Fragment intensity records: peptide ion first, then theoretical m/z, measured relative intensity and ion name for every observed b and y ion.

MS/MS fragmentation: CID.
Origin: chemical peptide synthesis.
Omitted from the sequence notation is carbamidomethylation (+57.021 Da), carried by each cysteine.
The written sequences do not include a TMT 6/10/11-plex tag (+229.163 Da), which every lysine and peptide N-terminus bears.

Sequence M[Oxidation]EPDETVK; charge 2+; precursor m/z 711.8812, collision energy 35
(917.514 1000) = y6
(705.434 590) = y4
(506.248 390) = b2
(376.276 340) = y1
(576.392 260) = y3
(1047.487 210) = b7
(1046.557 200) = y7
(718.328 130) = b4
(377.206 120) = b1
(475.344 120) = y2
(847.370 120) = b5
(948.418 40) = b6
(820.461 30) = y5
(603.301 20) = b3

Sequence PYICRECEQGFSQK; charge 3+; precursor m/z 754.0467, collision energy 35
(1052.557 1000) = y7
(669.313 200) = b8^2+
(591.366 190) = y3
(733.342 180) = b9^2+
(795.456 140) = y5
(738.435 120) = y4
(376.276 100) = y1
(603.370 100) = b3
(885.927 100) = y12^2+
(923.515 100) = y6
(829.385 90) = y11^2+
(942.932 80) = b13^2+
(504.334 70) = y2
(967.459 70) = y13^2+
(835.387 60) = b11^2+
(490.286 50) = b2
(761.853 50) = b10^2+
(763.401 50) = b4
(878.903 50) = b12^2+
(462.261 40) = y6^2+
(604.791 40) = b7^2+
(460.255 30) = b5^2+
(1212.588 30) = y8
(524.776 20) = b6^2+
(919.502 20) = b5
(671.319 10) = y9^2+
(1337.618 10) = b8
(1341.631 10) = y9

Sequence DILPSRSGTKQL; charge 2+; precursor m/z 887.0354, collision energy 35
(714.940 1000) = y11^2+
(821.488 200) = b11^2+
(1202.705 180) = y9
(571.365 120) = b3
(345.197 100) = b1
(658.398 100) = y10^2+
(458.281 80) = b2
(757.459 80) = b10^2+
(601.856 70) = y9^2+
(862.520 60) = y6
(1315.790 50) = y10
(1428.874 50) = y11
(617.418 20) = y3
(755.450 20) = b5
(775.488 20) = y5
(911.551 20) = b6
(1018.621 10) = y7

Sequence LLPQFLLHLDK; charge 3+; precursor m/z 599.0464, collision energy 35
(491.303 1000) = y2
(371.226 840) = y4^2+
(1054.686 770) = b7
(741.446 720) = y4
(376.276 610) = y1
(604.387 590) = y3
(652.918 530) = b9^2+
(681.450 420) = b4
(828.518 360) = b5
(941.602 340) = b6
(456.338 210) = b2
(854.530 180) = y5
(427.768 170) = y5^2+
(710.432 140) = b10^2+
(726.942 90) = y10^2+
(670.400 70) = y9^2+
(484.311 60) = y6^2+
(343.254 50) = b1
(557.845 50) = y7^2+
(967.614 20) = y6
(553.391 10) = b3

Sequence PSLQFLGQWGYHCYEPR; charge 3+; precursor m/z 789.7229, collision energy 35
(1048.499 1000) = b15^2+
(1081.452 297) = y8
(724.308 284) = y5
(655.398 230) = b4
(802.466 230) = b5
(861.367 230) = y6
(1100.630 230) = b8
(272.172 203) = y2
(822.430 176) = b12^2+
(634.269 149) = y9^2+
(726.809 149) = y11^2+
(915.550 149) = b6
(564.278 135) = y4
(1024.431 122) = y7
(972.572 108) = b7
(1267.531 108) = y9
(856.886 95) = y13^2+
(902.446 95) = b13^2+
(541.230 81) = y8^2+
(431.187 68) = y6^2+
(1506.794 68) = b11
(527.339 54) = b3
(698.299 54) = y10^2+
(983.977 54) = b14^2+
(977.457 41) = y15^2+
(1097.025 41) = b16^2+
(1286.709 41) = b9
(1343.731 41) = b10
(1452.611 41) = y11
(414.255 27) = b2
(512.719 27) = y7^2+
(920.915 27) = y14^2+
(401.214 14) = y3
(1395.590 14) = y10